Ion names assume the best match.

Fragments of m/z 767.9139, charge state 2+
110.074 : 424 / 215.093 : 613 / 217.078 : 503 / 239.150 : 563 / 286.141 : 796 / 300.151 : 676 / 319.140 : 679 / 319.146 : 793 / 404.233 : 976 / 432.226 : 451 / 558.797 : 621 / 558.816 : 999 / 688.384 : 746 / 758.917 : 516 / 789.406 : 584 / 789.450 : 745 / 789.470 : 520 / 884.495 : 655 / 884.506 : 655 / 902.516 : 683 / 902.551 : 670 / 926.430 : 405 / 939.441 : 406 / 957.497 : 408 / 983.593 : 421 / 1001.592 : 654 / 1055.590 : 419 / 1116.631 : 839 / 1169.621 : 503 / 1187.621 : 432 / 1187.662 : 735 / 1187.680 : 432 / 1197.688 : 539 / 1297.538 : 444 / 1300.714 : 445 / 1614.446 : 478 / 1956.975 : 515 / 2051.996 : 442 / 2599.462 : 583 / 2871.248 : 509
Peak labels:
- 217.078: y2-H2O
- 286.141: VDA internal
- 319.140: b3
- 404.233: a4
- 432.226: b4
- 558.797: b11 2+
- 688.384: b7
- 758.917: precursor-H2O 2+
- 789.406: b8
- 884.495: b9-H2O
- 902.516: b9
- 957.497: y10-H2O
- 983.593: b10-H2O
- 1001.592: b10
- 1116.631: b11
- 1169.621: b12-H2O
- 1187.662: b12
- 1300.714: b13
Sequence: FGNIKGATIVDALDT - very strong
PTMs: none; Precursor error: +6.1 ppm; Explained intensity: 48%; Bond coverage: 9 of 14; From protein: Mannosyl-oligosaccharide 1,2-alpha-mannosidase IA (MAN1A1, P33908); Protein positions: 233-247; Neutral mass: 1533.813 Da; Order not shown by the fragments: F1-N3, K5-A7, D14-T15

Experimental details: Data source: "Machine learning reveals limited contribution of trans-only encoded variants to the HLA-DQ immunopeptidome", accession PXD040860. The sample analysed here came from Homo sapiens. Experimental condition: run type: fraction series; strain: IHW09075; material: HLA-homozygous B lymphoblastoid cells; medium: RPMI with 15% fetal bovine serum and sodium pyruvate; extract: HLA-DQ-bound peptides (SPVL3 antibody affinity eluate); fraction: RP-HPLC fraction 23. Protease digestion: not performed. Spectra were acquired on TripleTOF 5600.